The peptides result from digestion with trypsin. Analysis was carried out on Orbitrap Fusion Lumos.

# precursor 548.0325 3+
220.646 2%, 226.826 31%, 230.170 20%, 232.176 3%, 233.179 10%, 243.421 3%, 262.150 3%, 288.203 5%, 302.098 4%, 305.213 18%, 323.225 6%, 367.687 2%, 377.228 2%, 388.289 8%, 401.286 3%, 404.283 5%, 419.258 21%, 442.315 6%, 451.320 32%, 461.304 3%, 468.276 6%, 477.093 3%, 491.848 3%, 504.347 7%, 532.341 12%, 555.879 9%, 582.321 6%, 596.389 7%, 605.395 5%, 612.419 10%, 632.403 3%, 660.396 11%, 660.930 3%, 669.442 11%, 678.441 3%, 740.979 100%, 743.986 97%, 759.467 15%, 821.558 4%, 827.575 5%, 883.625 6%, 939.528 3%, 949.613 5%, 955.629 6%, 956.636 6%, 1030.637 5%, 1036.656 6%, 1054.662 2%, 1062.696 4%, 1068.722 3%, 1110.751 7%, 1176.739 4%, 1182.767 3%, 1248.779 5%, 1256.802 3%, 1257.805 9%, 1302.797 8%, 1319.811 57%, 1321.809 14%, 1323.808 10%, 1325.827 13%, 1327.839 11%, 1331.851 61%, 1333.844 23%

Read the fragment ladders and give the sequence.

The precursor m/z of 548.0325 at charge 3+ translates to a neutral mass of 1641.076 Da.

y series, read from the C-terminus, starting from water plus a proton (19.018):
y1 451.320: +432.302 = K(+304.21)
y2 883.625: +432.305 = K(+304.21)
y(n) 1110.751: +227.126 = a gap that fits A + R, or L/I + N, or Q + V (order open)
Delta mass, final y ion to intact peptide (MH+): 531.33 = a gap that fits A + R, or L/I + N, or Q + V, after taking off the terminal +304.21 (order open)

b-ion ladder, read starting at the N-terminus, from a single proton (1.007):
b1 419.258: +418.251 = N with the terminal +304.21
b2 532.341: +113.083 = L/I
b(n) 660.396: +128.055 = a gap that fits Q, or A + G (order open)
b(n) 759.467: +99.071 = V
Difference between MH+ less water and the last b ion: 864.61 = maybe K(+304.21) + K(+304.21)

Putting the steps together: (tmtpro)-NL{128.055}VK(tmtpro)K(tmtpro). This is not a full sequence. L stands for leucine or isoleucine, which have the same mass.

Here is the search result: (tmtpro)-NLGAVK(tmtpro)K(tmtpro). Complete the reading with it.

GA accounts for the 128.055 gap (calc. 128.059).
Total: 1641.076 Da calculated, 1641.076 Da from the precursor.

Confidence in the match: 0.95
Matched peaks:
tag ion 305.21
b1 419.26
y2++ 442.32
y1 451.32
y3++ 491.85
a2 504.35
b2 532.34
y5++ 555.88
b6++ 596.39
y6++ 612.42
a4 632.40
b4 660.40
b5 759.47
y2 883.63
y5 1110.75